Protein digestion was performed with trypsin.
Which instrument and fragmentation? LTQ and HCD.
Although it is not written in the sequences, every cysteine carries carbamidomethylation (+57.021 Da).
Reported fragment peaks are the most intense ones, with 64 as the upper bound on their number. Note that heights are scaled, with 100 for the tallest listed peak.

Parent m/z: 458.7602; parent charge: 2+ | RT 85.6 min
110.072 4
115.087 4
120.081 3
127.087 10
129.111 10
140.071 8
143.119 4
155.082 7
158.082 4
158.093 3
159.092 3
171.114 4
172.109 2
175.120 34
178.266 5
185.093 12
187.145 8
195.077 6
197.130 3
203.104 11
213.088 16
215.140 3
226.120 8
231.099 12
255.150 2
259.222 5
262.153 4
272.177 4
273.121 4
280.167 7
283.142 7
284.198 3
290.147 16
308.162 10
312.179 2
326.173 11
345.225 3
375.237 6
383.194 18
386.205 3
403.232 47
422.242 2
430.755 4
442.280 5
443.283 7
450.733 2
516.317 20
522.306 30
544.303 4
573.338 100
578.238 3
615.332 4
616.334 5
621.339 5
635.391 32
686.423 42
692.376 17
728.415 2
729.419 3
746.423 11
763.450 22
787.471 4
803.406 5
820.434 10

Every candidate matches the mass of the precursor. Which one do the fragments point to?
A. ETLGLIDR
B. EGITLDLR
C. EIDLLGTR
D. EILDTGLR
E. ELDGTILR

Answer: A

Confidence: 0.99
Labelled peaks: 143.119 = internal LG-CO, 158.093 = y1-NH3, 171.114 = internal LG, 175.120 = y1, 187.145 = internal TL-CO, 197.130 = internal TL-H2O, 203.104 = a2, 213.088 = b2-H2O, 215.140 = internal TL, 231.099 = b2, 273.121 = y2-NH3, 284.198 = internal LGL, 290.147 = y2, 326.173 = b3-H2O, 383.194 = b4-H2O, 386.205 = y3-NH3, 403.232 = y3, 516.317 = y4, 573.338 = y5, 686.423 = y6, 787.471 = y7